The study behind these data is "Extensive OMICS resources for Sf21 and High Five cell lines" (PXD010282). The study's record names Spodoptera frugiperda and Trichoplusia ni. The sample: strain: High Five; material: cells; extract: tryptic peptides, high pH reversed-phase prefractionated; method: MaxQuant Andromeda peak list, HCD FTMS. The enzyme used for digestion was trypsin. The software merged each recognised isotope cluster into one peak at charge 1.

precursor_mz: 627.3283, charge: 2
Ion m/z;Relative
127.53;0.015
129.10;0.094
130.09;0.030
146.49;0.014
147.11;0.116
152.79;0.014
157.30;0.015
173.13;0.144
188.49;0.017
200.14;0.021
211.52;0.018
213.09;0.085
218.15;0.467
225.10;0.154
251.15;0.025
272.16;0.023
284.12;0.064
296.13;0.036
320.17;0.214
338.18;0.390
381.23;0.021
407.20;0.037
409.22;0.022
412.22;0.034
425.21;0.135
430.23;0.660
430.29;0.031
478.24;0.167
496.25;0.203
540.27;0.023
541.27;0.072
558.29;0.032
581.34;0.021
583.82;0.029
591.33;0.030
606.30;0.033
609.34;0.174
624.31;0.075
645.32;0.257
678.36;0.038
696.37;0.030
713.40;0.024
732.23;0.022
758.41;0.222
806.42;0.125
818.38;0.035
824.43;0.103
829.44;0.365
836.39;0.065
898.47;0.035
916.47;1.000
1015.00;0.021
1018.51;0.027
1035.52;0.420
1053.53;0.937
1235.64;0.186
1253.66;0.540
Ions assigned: [(129.10, "y1-H2O"), (130.09, "y1-NH3"), (147.11, "y1"), (173.13, "a2"), (200.14, "y2-H2O"), (213.09, "int(PD)"), (218.15, "y2"), (225.10, "int(HS)"), (251.15, "int(LH)"), (272.16, "int(SAI)"), (284.12, "int(PDA)"), (296.13, "int(HSA)"), (320.17, "b3-H2O"), (338.18, "b3"), (407.20, "b4-H2O"), (409.22, "int(LHSA)"), (412.22, "y4-H2O"), (425.21, "b4"), (430.23, "y4"), (478.24, "b5-H2O"), (496.25, "b5"), (540.27, "y5-H2O"), (541.27, "y5-NH3"), (558.29, "y5"), (581.34, "a6"), (583.82, "y11^2"), (591.33, "b6-H2O"), (609.34, "b6"), (645.32, "y6"), (678.36, "b7-H2O"), (696.37, "b7"), (758.41, "y7"), (806.42, "b8-H2O"), (824.43, "b8"), (829.44, "y8"), (898.47, "y9-H2O"), (916.47, "y9"), (1018.51, "b10-H2O"), (1035.52, "y10-H2O"), (1053.53, "y10"), (1253.66, "p")]
Likeliest peptide: SLHSAISQPDAK (99%)
Modifications: none | Formula: C53H88N16O19 | Intensity explained: 93% | Backbone bonds with an ion: 10 of 11 | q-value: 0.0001 | Protein: Atlastin-like isoform X3 (LOC113504803, A0A7E5WQP4) | Observed mass: 1252.642 Da